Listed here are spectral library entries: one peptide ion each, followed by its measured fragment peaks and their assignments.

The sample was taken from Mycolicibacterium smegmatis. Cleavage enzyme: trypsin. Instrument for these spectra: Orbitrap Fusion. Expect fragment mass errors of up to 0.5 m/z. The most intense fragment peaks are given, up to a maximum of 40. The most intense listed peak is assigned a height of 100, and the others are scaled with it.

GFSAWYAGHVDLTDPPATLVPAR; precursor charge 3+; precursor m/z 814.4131
129.1 9
130.1 8
159.0 18 imm(W)
169.1 8
175.1 19 y1
177.1 19 a2
185.2 7
187.1 25 b2-H2O
195.1 10
201.2 8
205.1 9 b2
266.1 8
270.2 13
274.2 19 b3-H2O
292.1 9 b3
326.2 9 y3-NH3
343.2 18 y3
345.2 10 b4-H2O
365.3 7
403.6 10
412.9 26 y8(2+)
442.3 11 y4
452.4 8 y9-H2O(2+)
461.5 100 y9(2+)
462.3 9
480.3 10
555.3 13 y5
626.3 8
656.4 17 y6
657.5 9 y6+i
727.4 15 y7
728.6 10
738.3 9
756.1 7
824.5 46 y8
825.5 23 y8+i
882.4 8
883.5 9
921.6 63 y9
922.6 30 y9+i
Assignment confidence: 99%

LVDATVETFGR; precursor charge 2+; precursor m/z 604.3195
129.1 19
130.0 12
136.1 16
138.1 10
159.1 17
175.1 32 y1
185.1 86 a2
186.2 10
187.1 11
201.2 13
211.2 12
213.1 28 b2
215.1 11 y2-NH3
254.3 11
270.2 16
312.1 16
313.3 12
328.2 17 b3
354.2 24
411.2 11
444.9 13
480.3 15 y4
482.1 13
490.2 18
508.3 11
579.3 15
609.1 27
666.5 12
707.4 27
708.4 36 y6
735.3 13
753.4 17
809.4 26 y7
824.4 14
828.4 13
880.5 32 y8
920.4 10
978.3 10
995.5 100 y9
996.5 21 y9+i
Assignment confidence: 99%

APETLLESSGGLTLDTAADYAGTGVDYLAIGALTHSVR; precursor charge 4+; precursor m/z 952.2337
136.1 27 imm(Y)
159.1 48
173.1 26
199.1 19
215.1 28
227.2 24
330.3 26
359.1 26
454.3 21
484.3 25
512.3 28 b5
513.4 21
597.2 25
599.3 29 y5
619.7 24
625.5 37 b6
676.6 28
683.5 23
754.5 21 b7
783.4 26 y7
786.6 23 y15(2+)
840.5 100 y8
841.5 43
842.4 22
865.8 68 y17(2+)
901.3 65 y18(2+)
982.7 22 y19(2+)
1024.6 87 y10
1025.5 34 y10+i
1026.6 19
1040.3 41 y20(2+)
1075.8 55 y21(2+)
1111.3 26 y22(2+)
1137.8 33 y11
1138.7 31
1155.7 21 b12
1162.3 19
1219.5 19 y24(2+)
1239.7 24
1301.0 25
Assignment confidence: 99%